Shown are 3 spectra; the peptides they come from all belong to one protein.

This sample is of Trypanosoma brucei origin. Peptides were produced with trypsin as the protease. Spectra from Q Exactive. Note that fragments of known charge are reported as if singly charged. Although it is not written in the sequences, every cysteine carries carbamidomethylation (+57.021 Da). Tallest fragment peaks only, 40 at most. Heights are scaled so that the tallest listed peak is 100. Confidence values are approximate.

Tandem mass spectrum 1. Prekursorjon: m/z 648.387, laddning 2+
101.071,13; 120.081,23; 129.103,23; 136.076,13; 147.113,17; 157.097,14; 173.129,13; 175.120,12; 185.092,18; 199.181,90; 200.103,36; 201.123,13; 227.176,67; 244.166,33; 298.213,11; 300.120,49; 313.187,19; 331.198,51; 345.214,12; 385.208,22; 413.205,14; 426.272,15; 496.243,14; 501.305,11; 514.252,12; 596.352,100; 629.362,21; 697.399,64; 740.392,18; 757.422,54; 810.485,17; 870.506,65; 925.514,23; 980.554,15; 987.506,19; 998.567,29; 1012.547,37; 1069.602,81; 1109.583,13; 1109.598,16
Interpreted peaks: 147.113: y1, 244.166: y2, 331.198: y3, 501.305: y5, 629.362: y6, 757.422: y7, 870.506: y8, 998.567: y9, 1069.602: y10, 227.176: b2, 298.213: b3, 426.272: b4, 129.103: y1-H2O, 313.187: y3-H2O, 740.392: y7-NH3, 980.554: y9-H2O, 199.181: a2, 157.097: int(SP-CO), 185.092: int(SP), 200.103: int(AQ), 101.071: immonium Q
What it could be:
#1 LLAQIQQAVSPK: almost certain

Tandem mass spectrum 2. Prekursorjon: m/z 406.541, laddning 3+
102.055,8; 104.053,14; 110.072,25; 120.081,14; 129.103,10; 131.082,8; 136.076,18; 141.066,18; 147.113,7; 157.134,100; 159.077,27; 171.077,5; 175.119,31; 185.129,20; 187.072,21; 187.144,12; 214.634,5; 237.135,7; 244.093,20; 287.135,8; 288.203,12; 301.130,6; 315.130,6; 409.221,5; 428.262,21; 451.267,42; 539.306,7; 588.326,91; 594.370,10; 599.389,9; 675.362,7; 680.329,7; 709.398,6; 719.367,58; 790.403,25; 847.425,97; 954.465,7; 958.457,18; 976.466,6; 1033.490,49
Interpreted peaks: 175.119: y1, 288.203: y2, 451.267: y3, 588.326: y4, 719.367: y5, 790.403: y6, 847.425: y7, 976.466: y8, 1033.490: y9, 185.129: b2, 958.457: y8-H2O, 157.134: a2, 159.077: int(GE-CO), 187.072: int(GE), 244.093: int(GEG), 301.130: int(HY), 315.130: int(GEGA), 102.055: immonium E, 104.053: immonium M, 110.072: immonium H, 136.076: immonium Y
What it could be:
#1 ALGEGAMHYIR: almost certain

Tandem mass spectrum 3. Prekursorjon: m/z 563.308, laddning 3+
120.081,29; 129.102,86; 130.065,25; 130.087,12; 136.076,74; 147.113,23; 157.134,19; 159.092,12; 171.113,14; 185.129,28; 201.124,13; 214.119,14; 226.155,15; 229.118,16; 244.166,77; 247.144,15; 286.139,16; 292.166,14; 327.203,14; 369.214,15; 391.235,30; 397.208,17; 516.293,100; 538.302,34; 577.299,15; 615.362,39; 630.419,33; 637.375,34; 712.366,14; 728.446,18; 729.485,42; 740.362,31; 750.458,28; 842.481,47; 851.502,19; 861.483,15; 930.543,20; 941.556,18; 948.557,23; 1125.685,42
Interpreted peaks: 147.113: y1, 244.166: y2, 538.302: y4, 637.375: y5, 750.458: y6, 851.502: y7, 948.557: y8, 292.166: b2, 391.235: b3, 577.299: b5, 740.362: b6, 129.102: y1-H2O, 130.087: y1-NH3, 226.155: y2-H2O, 930.543: y8-H2O, 712.366: a6, 201.124: int(VE-CO), 229.118: int(VE), 247.144: int(VF), 286.139: int(VEG), 120.081: immonium F, 136.076: immonium Y
What it could be:
#1 YKVEGYPTLVFFPK: almost certain

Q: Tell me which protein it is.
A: protein disulfide-isomerase (Tb07.27M11.560, Q57WS0).

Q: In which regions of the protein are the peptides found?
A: YKVEGYPTLVFFPK (227-240), LLAQIQQAVSPK (306-317), ALGEGAMHYIR (318-328).

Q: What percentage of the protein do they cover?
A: The peptides cover 37 of the 377 residues, i.e. 10%.